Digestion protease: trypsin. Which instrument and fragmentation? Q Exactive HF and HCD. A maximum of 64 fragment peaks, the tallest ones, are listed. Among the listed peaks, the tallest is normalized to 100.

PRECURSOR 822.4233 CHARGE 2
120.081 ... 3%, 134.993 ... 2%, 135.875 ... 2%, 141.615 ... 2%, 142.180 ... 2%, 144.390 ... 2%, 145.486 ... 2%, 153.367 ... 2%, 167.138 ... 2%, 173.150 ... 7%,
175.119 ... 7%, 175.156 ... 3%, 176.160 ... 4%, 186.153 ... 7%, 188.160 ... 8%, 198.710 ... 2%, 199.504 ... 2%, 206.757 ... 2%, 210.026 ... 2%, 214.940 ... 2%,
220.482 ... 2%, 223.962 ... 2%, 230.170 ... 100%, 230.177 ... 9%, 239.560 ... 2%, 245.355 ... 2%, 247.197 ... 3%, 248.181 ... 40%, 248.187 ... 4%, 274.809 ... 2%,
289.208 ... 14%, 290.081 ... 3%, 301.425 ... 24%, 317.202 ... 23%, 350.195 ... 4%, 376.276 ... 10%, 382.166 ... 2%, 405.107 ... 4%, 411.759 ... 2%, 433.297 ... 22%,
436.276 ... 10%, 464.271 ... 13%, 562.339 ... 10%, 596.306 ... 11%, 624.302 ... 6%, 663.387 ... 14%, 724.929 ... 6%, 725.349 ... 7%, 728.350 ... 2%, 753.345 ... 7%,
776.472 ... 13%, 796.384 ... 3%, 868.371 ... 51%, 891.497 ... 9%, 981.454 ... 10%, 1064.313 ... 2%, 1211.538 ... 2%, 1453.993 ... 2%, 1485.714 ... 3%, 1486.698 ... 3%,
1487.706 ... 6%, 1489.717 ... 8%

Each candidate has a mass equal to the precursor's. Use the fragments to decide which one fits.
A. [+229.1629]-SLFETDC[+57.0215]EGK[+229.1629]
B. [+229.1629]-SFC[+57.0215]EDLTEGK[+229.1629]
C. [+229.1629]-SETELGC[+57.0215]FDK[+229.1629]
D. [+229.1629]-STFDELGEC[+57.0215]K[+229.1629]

[+229.1629]-SFC[+57.0215]EDLTEGK[+229.1629] (B).

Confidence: near certain, 99%
Ion assignments:
mz,ion
120.081,Imm-F
230.170,whole tag
289.208,a(1)
290.081,internal C[+57.0215]E
317.202,b(1)
376.276,y(1)
405.107,internal C[+57.0215]ED
433.297,y(2)
436.276,a(2)
464.271,b(2)
562.339,y(3)
596.306,a(3)
624.302,b(3)
663.387,y(4)
725.349,a(4)
753.345,b(4)
776.472,y(5)
868.371,b(5)
891.497,y(6)
981.454,b(6)
1211.538,b(8)